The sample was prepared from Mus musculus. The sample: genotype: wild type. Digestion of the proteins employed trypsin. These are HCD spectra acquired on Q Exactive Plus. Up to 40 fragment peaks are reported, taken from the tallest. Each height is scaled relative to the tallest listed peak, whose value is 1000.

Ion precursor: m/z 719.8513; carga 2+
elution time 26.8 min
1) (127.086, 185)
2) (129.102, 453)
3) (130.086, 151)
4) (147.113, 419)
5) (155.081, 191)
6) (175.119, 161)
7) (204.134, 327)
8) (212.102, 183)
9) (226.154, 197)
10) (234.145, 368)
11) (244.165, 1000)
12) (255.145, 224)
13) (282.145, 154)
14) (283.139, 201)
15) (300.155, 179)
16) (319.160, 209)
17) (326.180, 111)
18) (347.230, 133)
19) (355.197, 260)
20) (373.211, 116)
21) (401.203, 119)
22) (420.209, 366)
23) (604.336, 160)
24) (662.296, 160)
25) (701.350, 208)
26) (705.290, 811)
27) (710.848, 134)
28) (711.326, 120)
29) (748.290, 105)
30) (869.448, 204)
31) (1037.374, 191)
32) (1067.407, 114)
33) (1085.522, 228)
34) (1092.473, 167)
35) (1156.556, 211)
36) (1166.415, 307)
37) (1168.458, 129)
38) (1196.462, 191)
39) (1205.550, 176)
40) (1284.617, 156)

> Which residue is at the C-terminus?
That is lysine (K).

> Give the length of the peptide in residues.
Number of residues: 14.

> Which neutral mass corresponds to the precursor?
In daltons, 1437.688, from (m/z − 1.00728) × 2.

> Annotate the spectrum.
y1 (147.113), y2 (234.145), y3 (347.230), y5 (604.336), y7 (869.448), y9 (1085.522), y10 (1156.556), y12 (1284.617), b2 (155.081), b3 (212.102), b4 (283.139), b11 (1092.473), b12 (1205.550), y1-18 (129.102), y1-17 (130.086), a2 (127.086), a4 (255.145), precursor-18^2 (710.848), precursor-17^2 (711.326)

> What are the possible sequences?
GPGAASEHQQEISK, probability 99%

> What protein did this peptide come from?
Serine/threonine-protein kinase MRCK beta (Cdc42bpb, Q7TT50), residues 672 to 685.

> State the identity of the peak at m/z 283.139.
The peak at m/z 283.139 comes from b4, that is, the first 4 residues (GPGA), charge 1+.

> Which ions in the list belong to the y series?
y1, y2, y3, y5, y7, y9, y10 and y12.